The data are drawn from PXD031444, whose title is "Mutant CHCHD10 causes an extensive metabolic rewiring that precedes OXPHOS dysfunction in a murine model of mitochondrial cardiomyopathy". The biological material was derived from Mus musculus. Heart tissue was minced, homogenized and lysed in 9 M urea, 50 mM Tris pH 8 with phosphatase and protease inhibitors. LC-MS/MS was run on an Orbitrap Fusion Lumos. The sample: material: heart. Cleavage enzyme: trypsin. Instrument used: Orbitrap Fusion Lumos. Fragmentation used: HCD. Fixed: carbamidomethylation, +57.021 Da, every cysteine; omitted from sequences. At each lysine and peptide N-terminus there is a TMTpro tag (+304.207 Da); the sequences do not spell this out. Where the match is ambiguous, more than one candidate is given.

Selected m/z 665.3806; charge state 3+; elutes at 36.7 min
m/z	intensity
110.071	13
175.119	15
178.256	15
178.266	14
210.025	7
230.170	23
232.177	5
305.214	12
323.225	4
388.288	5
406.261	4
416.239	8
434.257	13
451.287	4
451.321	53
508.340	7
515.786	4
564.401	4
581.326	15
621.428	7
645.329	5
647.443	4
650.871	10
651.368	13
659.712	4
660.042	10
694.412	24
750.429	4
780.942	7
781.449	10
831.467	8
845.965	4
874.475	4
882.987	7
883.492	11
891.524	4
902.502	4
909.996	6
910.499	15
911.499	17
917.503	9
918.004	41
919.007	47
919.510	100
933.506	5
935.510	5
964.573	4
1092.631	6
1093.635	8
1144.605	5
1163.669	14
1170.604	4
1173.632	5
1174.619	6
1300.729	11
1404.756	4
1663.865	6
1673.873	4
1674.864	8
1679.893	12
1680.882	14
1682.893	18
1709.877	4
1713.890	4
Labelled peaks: 110.071: imm(H) | 175.119: y1 | 305.214: intact tag | 406.261: a1 | 416.239: b4^2+ | 434.257: b1 | 515.786: b6^2+ | 581.326: b2 | 650.871: y8^2+ | 651.368: y8^2+ 13C | 659.712: precursor-NH3^3+ | 694.412: b3 | 780.942: y10^2+ | 781.449: y10^2+ 13C | 831.467: b4 | 902.502: b5 | 964.573: y5 | 1092.631: y6 | 1093.635: y6 13C | 1163.669: y7 | 1300.729: y8
Top hit: EFLHAQEEVKR
Reliability: secure
Modified residues: only the fixed ones
Elemental formula: C77[13C]14H146N20[15N]4O25
Calculated mass: 1993.1242 Da
Precursor error: -2.1 ppm
Explained intensity: 28%
Bond coverage: 7 of 10
Protein's organism: Mus musculus
Order not shown by the fragments: E7-K10